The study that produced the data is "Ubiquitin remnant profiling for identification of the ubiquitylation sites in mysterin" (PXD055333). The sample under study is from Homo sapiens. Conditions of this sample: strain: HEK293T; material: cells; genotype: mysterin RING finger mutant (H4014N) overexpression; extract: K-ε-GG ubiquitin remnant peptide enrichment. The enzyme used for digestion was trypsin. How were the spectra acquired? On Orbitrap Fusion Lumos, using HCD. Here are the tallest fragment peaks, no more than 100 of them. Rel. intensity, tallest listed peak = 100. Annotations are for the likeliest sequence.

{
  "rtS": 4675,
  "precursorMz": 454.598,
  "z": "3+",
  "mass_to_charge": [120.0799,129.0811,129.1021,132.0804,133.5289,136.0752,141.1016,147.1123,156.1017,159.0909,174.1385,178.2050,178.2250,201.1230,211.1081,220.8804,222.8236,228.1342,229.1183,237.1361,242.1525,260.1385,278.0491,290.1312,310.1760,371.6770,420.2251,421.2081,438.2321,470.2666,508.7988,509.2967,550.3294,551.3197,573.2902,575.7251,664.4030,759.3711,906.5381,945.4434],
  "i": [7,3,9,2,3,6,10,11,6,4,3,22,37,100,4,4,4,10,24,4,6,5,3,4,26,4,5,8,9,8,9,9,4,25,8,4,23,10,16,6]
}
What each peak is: 129.1021 -> y1-H2O; 136.0752 -> Imm-Y; 147.1123 -> y1; 201.1230 -> a2; 211.1081 -> b2-H2O; 228.1342 -> int VQ; 229.1183 -> b2; 310.1760 -> y2; 420.2251 -> y3-H2O; 421.2081 -> y3-NH3; 438.2321 -> y3; 509.2967 -> y7-NH3(2+); 551.3197 -> y4; 664.4030 -> y5; 906.5381 -> y6
What it could be:
#1 DIVQK(+114.04)LLQYK (prob. 0.99)
Formula: C62H104N16O18; Theoretical neutral mass: 1360.7715 Da; Matched intensity: 61%; Bonds covered: 7 of 9; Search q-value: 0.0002; Species: Homo sapiens; Measured neutral mass: 1360.772 Da